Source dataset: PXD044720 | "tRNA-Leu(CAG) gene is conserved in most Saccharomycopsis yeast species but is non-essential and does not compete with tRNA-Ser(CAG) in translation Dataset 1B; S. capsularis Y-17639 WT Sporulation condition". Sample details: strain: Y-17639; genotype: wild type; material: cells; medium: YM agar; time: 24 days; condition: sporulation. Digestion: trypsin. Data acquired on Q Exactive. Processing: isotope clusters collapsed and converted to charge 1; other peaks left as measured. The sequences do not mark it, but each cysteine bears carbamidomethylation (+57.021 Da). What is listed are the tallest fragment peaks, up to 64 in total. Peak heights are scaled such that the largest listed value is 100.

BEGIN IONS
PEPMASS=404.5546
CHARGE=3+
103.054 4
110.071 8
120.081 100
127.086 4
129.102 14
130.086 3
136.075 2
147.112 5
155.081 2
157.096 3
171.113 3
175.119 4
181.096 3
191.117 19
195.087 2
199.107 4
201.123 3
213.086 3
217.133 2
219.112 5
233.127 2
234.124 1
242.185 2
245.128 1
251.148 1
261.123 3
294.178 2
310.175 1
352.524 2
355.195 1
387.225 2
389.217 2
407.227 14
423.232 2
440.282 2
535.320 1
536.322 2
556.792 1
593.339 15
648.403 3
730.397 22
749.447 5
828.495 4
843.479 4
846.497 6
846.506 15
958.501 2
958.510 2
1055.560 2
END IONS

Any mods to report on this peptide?
Affirmative: deamidation on N4.

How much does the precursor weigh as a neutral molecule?
1210.642 Da, found by subtracting 1.00728 from the m/z and multiplying the difference by 3.

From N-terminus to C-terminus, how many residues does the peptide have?
Residues: 11.

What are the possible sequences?
VGPN(deam)LHGIFTR (prob. 98%)

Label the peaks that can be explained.
imm(H) 110.071; imm(F) 120.081; internal-GP-CO 127.086; a2 129.102; internal-GP 155.081; b2 157.096; internal-GI 171.113; y1 175.119; internal-HG 195.087; internal-PN(deam) 213.086; internal-LH 251.148; y9(3+) 352.524; y3 423.232; y4 536.322; y10(2+) 556.792; y5 593.339; y6 730.397; y7 843.479; y8 958.510; y9 1055.560